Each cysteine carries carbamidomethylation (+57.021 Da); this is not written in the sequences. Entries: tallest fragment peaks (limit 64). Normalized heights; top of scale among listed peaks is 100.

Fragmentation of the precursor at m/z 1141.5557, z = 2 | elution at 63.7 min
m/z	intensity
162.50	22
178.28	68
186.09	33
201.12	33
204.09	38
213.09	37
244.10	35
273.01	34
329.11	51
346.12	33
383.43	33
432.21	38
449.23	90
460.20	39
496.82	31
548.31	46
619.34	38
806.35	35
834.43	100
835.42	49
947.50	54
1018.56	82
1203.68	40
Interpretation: SDSGITEDQFALALSQAVGSTGK
Probability correct: 90%
Monoisotopic mass: 2281.1074 Da; Precursor error: -4.6 ppm; Residues whose order the peaks leave open: S1-I5, T6-L12, S15-Q16, G19-K23
Fragment annotation:
162.50	22	unassigned
178.28	68	unassigned
186.09	33	unassigned
201.12	33	int(LS)
204.09	38	unassigned
213.09	37	unassigned
244.10	35	unassigned
273.01	34	unassigned
329.11	51	b4-H2O
346.12	33	unassigned
383.43	33	unassigned
432.21	38	y5-NH3
449.23	90	y5
460.20	39	b5
496.82	31	unassigned
548.31	46	y6
619.34	38	y7
806.35	35	unassigned
834.43	100	y9
835.42	49	unassigned
947.50	54	y10
1018.56	82	y11
1203.68	40	unassigned

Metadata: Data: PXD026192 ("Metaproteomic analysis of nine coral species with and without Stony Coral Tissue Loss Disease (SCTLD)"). Recorded for this sample: organism: Dichocoenia stokesii; material: coral nubbin (tissue with skeleton). Cleavage enzyme: trypsin. Analysis was carried out on Orbitrap Fusion Lumos.